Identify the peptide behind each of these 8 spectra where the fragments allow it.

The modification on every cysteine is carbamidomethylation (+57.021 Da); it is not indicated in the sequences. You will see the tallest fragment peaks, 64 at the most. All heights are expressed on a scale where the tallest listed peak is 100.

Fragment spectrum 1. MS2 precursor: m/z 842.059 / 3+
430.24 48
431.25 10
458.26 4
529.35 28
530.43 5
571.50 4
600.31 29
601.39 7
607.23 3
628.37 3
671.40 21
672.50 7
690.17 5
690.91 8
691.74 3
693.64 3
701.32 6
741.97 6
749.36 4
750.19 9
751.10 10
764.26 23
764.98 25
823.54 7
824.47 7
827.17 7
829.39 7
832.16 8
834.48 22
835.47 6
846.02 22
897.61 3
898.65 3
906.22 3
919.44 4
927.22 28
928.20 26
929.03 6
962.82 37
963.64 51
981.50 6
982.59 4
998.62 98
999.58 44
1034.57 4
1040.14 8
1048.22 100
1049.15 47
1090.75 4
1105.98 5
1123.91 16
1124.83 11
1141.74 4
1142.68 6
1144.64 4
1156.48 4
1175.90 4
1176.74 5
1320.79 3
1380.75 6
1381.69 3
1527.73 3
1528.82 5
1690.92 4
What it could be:
- [+43.0058]-AAEVWMDEYKNFYYAAVPSAR: possible
- AAEVWMDEYK[+43.0058]NFYYAAVPSAR: unlikely
Annotated peaks, assuming the first: 430.24 [y_4], 431.25 [y_4 isotope], 529.35 [y_5], 530.43 [y_5 isotope], 600.31 [y_6 or b_5], 671.40 [y_7], 672.50 [y_7 isotope], 690.91 [b_11^2+], 764.26 [b_12^2+], 834.48 [y_8], 835.47 [y_8 isotope], 846.02 [b_13^2+], 897.61 [y_15^2+], 927.22 [b_14^2+], 962.82 [y_16^2+ or b_15^2+], 998.62 [b_16^2+], 1048.22 [b_17^2+], 1144.64 [y_10], 1527.73 [b_12]

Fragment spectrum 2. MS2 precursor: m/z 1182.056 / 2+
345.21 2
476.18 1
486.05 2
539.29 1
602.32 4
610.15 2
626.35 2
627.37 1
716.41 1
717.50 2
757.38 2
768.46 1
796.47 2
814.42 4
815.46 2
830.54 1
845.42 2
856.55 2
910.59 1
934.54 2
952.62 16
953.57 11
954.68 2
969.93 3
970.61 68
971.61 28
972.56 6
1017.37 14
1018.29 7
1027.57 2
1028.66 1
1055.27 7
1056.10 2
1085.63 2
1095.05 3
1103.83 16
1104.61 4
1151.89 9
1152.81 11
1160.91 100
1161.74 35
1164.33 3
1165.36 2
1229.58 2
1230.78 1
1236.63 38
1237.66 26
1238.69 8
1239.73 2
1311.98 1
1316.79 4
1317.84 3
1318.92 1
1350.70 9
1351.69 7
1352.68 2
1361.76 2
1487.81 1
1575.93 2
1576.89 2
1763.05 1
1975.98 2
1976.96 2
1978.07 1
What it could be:
- [+43.0058]-NPPGFAFVEFEDPRDAADAVR: probable
Bonds covered: 6 of 20
Annotated peaks: 345.21 [y_3], 602.32 [y_6], 610.15 [b_6-NH3], 757.38 [b_7-NH3], 845.42 [a_8], 952.62 [b_17^2+ or y_9-H2O], 970.61 [y_9], 971.61 [y_9 isotope], 1055.27 [y_19^2+], 1103.83 [y_20^2+], 1361.76 [y_12]

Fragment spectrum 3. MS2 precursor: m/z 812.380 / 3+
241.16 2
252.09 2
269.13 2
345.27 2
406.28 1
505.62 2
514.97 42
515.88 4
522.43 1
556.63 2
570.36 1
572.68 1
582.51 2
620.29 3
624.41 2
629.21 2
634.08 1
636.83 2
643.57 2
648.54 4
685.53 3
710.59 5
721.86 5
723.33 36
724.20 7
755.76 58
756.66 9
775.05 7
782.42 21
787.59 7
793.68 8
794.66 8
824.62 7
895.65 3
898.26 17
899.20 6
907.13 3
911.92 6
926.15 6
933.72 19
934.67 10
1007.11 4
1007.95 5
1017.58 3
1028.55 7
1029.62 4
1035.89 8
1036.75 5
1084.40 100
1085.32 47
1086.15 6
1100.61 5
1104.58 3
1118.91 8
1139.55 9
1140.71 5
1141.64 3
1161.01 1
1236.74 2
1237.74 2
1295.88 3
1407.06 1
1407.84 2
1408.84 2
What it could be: no peptide assigned

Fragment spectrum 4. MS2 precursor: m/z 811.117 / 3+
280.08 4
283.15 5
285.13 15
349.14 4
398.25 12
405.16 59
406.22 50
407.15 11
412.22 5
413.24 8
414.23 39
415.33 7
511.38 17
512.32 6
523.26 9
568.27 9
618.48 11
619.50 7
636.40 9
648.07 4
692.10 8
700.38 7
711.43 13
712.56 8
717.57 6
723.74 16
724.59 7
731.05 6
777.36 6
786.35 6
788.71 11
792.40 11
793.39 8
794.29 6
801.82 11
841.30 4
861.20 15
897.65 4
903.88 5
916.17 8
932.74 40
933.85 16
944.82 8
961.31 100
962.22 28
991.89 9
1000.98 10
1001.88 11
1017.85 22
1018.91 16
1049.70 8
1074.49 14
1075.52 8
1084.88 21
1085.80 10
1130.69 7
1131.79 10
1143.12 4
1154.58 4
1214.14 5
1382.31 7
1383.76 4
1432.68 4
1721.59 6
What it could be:
- [+43.0058]-QILLGPNTGLSGGMPGALPSLPGKI: possible
Annotated peaks: 285.13 [b_2], 398.25 [b_3], 414.23 [y_4], 415.33 [y_4 isotope], 511.38 [b_4], 512.32 [b_4 isotope], 568.27 [b_5], 648.07 [y_14^2+], 692.10 [b_14^2+], 711.43 [y_7], 712.56 [y_7 isotope], 861.20 [b_18^2+], 932.74 [y_20^2+], 961.31 [y_21^2+], 1000.98 [b_21-H2O^2+ or b_21-NH3^2+], 1017.85 [y_22^2+], 1049.70 [y_11], 1074.49 [y_23^2+], 1130.69 [y_24^2+]

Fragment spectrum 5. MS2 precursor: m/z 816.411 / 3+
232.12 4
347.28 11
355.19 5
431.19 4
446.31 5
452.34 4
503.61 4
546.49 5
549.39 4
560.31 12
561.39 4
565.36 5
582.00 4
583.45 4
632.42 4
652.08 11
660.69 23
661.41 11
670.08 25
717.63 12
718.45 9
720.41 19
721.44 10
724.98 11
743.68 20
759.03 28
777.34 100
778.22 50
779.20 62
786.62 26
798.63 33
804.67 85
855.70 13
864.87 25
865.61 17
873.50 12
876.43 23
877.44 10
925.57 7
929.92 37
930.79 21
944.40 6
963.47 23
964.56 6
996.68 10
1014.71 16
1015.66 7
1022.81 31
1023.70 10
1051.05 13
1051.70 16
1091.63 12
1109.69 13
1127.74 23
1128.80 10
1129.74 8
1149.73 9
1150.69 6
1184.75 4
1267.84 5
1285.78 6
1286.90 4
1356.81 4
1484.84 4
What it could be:
- ELSGTIK[+43.0058]EILGTAQSVGCNVDGR: likely
- [+43.0058]-ELSGTIKEILGTAQSVGCNVDGR: unlikely
Annotated peaks, assuming the first: 232.12 [y_2], 347.28 [y_3], 446.31 [y_4], 546.49 [y_10^2+], 560.31 [y_5], 561.39 [y_5 isotope], 582.00 [y_11^2+], 583.45 [b_6-H2O], 632.42 [y_12^2+], 652.08 [y_13-H2O^2+], 660.69 [y_13^2+], 670.08 [b_13-H2O^2+], 717.63 [y_14^2+], 720.41 [y_6], 721.44 [y_6 isotope], 777.34 [y_7], 778.22 [y_7 isotope], 786.62 [b_15^2+], 855.70 [b_17-H2O^2+], 864.87 [b_17^2+], 873.50 [a_8], 876.43 [y_8], 877.44 [y_8 isotope], 963.47 [y_9], 964.56 [y_9 isotope], 996.68 [b_9-H2O], 1014.71 [b_9], 1015.66 [b_9 isotope], 1091.63 [y_10], 1109.69 [b_10-H2O], 1127.74 [b_10], 1128.80 [b_10 isotope], 1184.75 [b_11], 1267.84 [b_12-H2O], 1285.78 [b_12], 1286.90 [b_12 isotope], 1356.81 [b_13], 1484.84 [b_14]

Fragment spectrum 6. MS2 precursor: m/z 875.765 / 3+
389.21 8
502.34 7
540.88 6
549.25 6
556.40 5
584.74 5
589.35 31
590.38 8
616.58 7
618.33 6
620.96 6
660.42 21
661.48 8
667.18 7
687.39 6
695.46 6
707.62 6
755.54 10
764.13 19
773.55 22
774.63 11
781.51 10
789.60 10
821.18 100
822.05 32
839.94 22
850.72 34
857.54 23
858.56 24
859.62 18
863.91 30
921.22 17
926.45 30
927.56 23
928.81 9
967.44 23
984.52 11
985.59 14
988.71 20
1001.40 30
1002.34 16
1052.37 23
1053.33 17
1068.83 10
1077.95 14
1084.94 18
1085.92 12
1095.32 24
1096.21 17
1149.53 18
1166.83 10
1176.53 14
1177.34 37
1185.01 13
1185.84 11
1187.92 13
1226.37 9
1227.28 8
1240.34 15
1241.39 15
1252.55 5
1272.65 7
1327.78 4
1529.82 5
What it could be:
- [+43.0058]-MVYSTCSLNPIEDEAVIASLLEK: likely
Annotated peaks: 389.21 [y_3], 502.34 [y_4], 589.35 [y_5], 590.38 [y_5 isotope], 660.42 [y_6], 661.48 [y_6 isotope], 764.13 [y_14^2+], 773.55 [y_7], 774.63 [y_7 isotope], 821.18 [y_15^2+], 921.22 [y_17^2+], 926.45 [b_16^2+ or y_9-NH3], 967.44 [b_8-H2O], 985.59 [b_8], 1001.40 [y_18^2+], 1095.32 [y_20^2+], 1166.83 [b_21-H2O^2+], 1176.53 [y_21^2+], 1187.92 [y_11], 1226.37 [y_22^2+], 1240.34 [b_22^2+]

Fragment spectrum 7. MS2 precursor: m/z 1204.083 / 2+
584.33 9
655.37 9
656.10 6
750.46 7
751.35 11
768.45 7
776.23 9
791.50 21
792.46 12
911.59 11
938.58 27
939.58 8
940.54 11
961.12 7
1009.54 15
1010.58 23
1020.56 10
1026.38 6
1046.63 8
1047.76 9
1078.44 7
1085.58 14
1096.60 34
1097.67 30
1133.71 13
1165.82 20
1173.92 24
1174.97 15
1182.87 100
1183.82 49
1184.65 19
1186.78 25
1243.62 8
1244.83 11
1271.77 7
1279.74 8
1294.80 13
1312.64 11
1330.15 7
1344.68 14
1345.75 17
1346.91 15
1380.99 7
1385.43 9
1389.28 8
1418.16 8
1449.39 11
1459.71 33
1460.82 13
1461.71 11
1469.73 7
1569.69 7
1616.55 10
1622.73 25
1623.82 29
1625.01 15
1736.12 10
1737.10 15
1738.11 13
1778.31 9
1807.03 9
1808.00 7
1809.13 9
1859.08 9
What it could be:
- [+43.0058]-SIDNKALYDTFSAFGNILSCK: likely
- SIDNK[+43.0058]ALYDTFSAFGNILSCK: unlikely
Annotated peaks, assuming the first: 584.33 [b_5-NH3], 655.37 [b_6-NH3], 768.45 [b_7-NH3], 791.50 [y_7], 792.46 [y_7 isotope], 938.58 [y_8], 939.58 [y_8 isotope], 1009.54 [y_9], 1046.63 [b_9-NH3], 1078.44 [y_10-H2O], 1096.60 [y_10], 1097.67 [y_10 isotope], 1243.62 [y_11], 1344.68 [y_12], 1459.71 [y_13], 1460.82 [y_13 isotope], 1469.73 [b_13], 1622.73 [y_14], 1623.82 [y_14 isotope], 1807.03 [y_16], 1808.00 [y_16 isotope]

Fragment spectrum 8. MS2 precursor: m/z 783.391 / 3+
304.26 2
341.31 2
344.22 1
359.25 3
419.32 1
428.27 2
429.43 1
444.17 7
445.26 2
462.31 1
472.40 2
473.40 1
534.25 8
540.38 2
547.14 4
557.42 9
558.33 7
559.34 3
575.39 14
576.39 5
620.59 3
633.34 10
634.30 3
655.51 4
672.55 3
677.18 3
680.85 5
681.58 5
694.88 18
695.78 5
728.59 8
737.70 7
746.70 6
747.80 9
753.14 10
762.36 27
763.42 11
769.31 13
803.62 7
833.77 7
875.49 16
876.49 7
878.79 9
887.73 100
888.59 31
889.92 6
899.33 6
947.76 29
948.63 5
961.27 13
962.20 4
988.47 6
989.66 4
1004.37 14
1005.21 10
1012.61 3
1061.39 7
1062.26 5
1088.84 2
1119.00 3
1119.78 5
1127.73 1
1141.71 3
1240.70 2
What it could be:
- LNISFPATGCQK[+43.0058]LIEVDDER: probable
Bonds covered: 11 of 19
Annotated peaks: 304.26 [y_2], 341.31 [b_3], 428.27 [b_4], 534.25 [y_4], 557.42 [b_5-H2O], 575.39 [b_5], 576.39 [b_5 isotope], 633.34 [y_5], 634.30 [y_5 isotope], 680.85 [b_12^2+], 728.59 [b_13-H2O^2+], 753.14 [y_12^2+], 762.36 [y_6], 763.42 [y_6 isotope], 803.62 [y_13^2+], 875.49 [y_7], 876.49 [y_7 isotope], 887.73 [y_15^2+], 961.27 [y_16^2+], 988.47 [y_8], 989.66 [y_8 isotope], 1004.37 [y_17^2+], 1141.71 [y_9-H2O]

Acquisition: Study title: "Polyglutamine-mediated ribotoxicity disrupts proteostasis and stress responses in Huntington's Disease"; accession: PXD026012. The study covers Homo sapiens and Mus musculus. Protease: trypsin. Expect fragment mass errors of up to 0.5 m/z.